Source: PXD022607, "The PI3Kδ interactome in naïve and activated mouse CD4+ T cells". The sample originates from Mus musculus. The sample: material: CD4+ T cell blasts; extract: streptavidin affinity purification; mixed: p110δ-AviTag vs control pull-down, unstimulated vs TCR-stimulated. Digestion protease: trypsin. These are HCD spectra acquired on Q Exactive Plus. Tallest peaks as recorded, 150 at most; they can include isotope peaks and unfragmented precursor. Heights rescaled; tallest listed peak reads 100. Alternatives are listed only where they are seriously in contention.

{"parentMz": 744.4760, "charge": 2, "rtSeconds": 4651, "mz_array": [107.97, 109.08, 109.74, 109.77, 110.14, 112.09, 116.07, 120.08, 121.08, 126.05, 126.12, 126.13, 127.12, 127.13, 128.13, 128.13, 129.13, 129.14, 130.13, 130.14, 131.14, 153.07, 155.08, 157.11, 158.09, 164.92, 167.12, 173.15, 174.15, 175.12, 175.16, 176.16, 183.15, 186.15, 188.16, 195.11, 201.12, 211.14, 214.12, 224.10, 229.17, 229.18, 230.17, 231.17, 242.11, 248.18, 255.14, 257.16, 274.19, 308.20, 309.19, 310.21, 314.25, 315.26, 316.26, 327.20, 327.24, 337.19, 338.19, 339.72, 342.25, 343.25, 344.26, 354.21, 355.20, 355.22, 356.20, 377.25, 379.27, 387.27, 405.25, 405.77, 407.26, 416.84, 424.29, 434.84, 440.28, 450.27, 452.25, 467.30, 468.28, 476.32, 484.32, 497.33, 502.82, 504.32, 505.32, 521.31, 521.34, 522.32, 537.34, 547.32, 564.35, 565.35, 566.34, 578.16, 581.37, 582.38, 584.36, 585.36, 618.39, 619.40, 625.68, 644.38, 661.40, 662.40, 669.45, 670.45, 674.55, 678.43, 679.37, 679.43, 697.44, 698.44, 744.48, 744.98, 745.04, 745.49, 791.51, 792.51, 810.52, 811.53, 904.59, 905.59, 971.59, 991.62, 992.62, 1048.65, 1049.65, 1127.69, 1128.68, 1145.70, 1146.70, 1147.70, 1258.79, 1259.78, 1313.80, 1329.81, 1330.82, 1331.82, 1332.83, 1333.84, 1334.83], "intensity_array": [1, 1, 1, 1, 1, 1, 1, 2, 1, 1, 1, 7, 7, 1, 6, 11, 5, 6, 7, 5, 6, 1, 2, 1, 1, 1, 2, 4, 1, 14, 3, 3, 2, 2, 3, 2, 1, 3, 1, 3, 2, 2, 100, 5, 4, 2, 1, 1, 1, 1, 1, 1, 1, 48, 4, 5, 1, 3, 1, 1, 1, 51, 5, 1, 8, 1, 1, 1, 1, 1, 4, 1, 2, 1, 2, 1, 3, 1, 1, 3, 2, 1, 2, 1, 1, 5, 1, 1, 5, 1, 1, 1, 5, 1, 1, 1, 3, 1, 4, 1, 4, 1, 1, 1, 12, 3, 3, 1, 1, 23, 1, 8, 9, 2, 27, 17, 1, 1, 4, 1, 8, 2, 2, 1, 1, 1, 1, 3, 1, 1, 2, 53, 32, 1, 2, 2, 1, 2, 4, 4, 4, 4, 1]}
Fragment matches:
m/z 175.12: y1 +R
m/z 274.19: y2 +V
m/z 387.27: y3 +L
m/z 484.32: y4 +P
m/z 581.37: y5 +P
m/z 678.43: y6 +P
m/z 339.72: y6++
m/z 791.51: y7 +I
m/z 904.59: y8 +I
m/z 991.62: y9 +S
m/z 1048.65: y10 +G
m/z 1145.70: y11 +P
m/z 343.25: b1 +[TMT6plex]-I
m/z 497.33: b3 +PG
m/z 584.36: b4 +S
m/z 697.44: b5 +I
m/z 810.52: b6 +I
m/z 157.11: y1-H2O
m/z 158.09: y1-NH3
m/z 257.16: y2-NH3
m/z 467.30: y4-NH3
m/z 564.35: y5-NH3
m/z 661.40: y6-NH3
m/z 1127.69: y11-H2O
m/z 1128.68: y11-NH3
m/z 566.34: b4-H2O
m/z 315.26: a1
m/z 669.45: a5
m/z 744.48: precursor++
m/z 155.08: internal-PG
m/z 167.12: internal-PP-CO
m/z 183.15: internal-IP-CO
m/z 195.11: internal-PP
m/z 201.12: internal-SI
m/z 211.14: internal-IP
m/z 224.10: internal-PGS-H2O
m/z 242.11: internal-PGS
m/z 308.20: internal-IPP
m/z 310.21: internal-PLV
m/z 355.20: internal-PGSI
m/z 405.25: internal-IPPP
m/z 407.26: internal-PPLV
m/z 468.28: internal-PGSII
m/z 504.32: internal-PPPLV
m/z 112.09: R-NH3 immonium
m/z 230.17: whole tag
m/z 126.12: reporter
m/z 126.13: reporter
m/z 127.12: reporter
m/z 127.13: reporter
m/z 128.13: reporter
m/z 128.13: reporter
m/z 129.13: reporter
m/z 129.14: reporter
m/z 130.13: reporter
m/z 130.14: reporter
m/z 131.14: reporter
m/z 231.17: whole tag iso1
m/z 316.26: a1 iso1
m/z 344.26: b1 iso1
m/z 356.20: internal-PGSI iso1
m/z 505.32: internal-PPPLV iso1
m/z 565.35: y5-NH3 iso1
m/z 582.38: y5 iso1
m/z 585.36: b4 iso1
m/z 662.40: y6-NH3 iso1
m/z 670.45: a5 iso1
m/z 679.43: y6 iso1
m/z 698.44: b5 iso1
m/z 744.98: precursor++ iso1
m/z 792.51: y7 iso1
m/z 811.53: b6 iso1
m/z 905.59: y8 iso1
m/z 992.62: y9 iso1
m/z 1049.65: y10 iso1
m/z 1146.70: y11 iso1
m/z 1147.70: y11 iso2
Plausible peptides:
1. [TMT6plex]-IPGSIIPPPLVR (firm)
Mods: a TMT 6/10/11-plex tag on the N-terminus | Theoretical neutral mass: 1486.9438 Da | Matched intensity: 86% | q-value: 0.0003 | Source protein: Transcriptional repressor p66 alpha (Gatad2a, Q8CHY6) | Location: 210-221 | Organism: Mus musculus